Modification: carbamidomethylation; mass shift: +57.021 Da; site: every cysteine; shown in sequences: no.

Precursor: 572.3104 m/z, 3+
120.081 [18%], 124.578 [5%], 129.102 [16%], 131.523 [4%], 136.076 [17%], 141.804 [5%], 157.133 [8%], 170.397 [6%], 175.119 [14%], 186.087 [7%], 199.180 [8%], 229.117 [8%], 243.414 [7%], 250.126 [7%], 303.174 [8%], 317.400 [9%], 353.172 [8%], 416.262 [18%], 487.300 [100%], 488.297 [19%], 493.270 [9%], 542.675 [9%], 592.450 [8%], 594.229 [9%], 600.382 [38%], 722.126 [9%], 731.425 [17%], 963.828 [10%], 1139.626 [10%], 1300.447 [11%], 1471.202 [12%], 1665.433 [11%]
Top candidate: LTQEVIDANMLAIQR
Est. probability: 90%
PTMs: none; Monoisotopic mass: 1713.9084 Da; Share of listed intensity explained: 47%; Bonds covered: 6 of 14; Residues whose order the peaks leave open: L1-N9
Fragment annotation:
175.12 → y1
303.17 → y2
416.26 → y3
487.30 → y4
600.38 → y5
731.43 → y6
186.09 → internal AN
229.12 → internal EV

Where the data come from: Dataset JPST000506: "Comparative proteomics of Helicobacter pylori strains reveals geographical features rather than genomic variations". Recorded for this sample: organism: Helicobacter pylori. Proteins were cut into peptides with trypsin.